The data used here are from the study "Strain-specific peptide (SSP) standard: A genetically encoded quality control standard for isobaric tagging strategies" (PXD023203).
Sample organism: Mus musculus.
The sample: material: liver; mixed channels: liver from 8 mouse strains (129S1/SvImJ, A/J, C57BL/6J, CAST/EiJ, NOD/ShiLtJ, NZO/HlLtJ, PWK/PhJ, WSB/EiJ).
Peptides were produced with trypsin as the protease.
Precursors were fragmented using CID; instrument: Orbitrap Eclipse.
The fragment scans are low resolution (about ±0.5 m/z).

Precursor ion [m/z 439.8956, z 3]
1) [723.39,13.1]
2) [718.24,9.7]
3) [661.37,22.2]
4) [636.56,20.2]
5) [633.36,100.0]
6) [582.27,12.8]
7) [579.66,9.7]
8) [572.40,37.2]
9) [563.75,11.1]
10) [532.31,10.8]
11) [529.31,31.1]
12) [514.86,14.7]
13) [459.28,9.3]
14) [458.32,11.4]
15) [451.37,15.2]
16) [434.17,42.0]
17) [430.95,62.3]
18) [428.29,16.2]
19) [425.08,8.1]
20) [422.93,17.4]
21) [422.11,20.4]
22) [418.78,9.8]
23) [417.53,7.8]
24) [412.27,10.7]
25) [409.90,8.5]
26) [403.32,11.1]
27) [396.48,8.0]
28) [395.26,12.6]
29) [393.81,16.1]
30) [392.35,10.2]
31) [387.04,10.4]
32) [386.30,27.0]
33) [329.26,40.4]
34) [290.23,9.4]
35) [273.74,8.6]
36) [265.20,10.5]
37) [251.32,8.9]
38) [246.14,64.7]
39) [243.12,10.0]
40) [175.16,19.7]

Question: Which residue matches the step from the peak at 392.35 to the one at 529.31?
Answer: The peaks are 136.96 apart, matching histidine (H) with residue mass 137.06.

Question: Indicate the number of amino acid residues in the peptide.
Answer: The peptide has 8 residues.

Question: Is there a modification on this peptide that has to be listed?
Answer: Reportable modification: yes; a TMTpro tag on the N-terminus.

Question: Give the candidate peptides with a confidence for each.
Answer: [TMTpro]-SHQEELDR (confidence 99%)

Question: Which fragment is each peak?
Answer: 434.17 = precursor-H2O+++; 329.26 = b3++; 572.40 = b7++; 529.31 = b2; 386.30 = y6-H2O++ or y3-NH3; 661.37 = y5; 175.16 = y1; 393.81 = b4++; 514.86 = b6++; 395.26 = y6++; 458.32 = b5++; 403.32 = y3; 532.31 = y4; 265.20 = b2++; 392.35 = b1; 290.23 = y2

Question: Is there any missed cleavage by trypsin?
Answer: No missed cleavages.

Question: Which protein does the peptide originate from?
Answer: FK506-binding protein 15 (Fkbp15, Q6P9Q6), residues 765 to 772.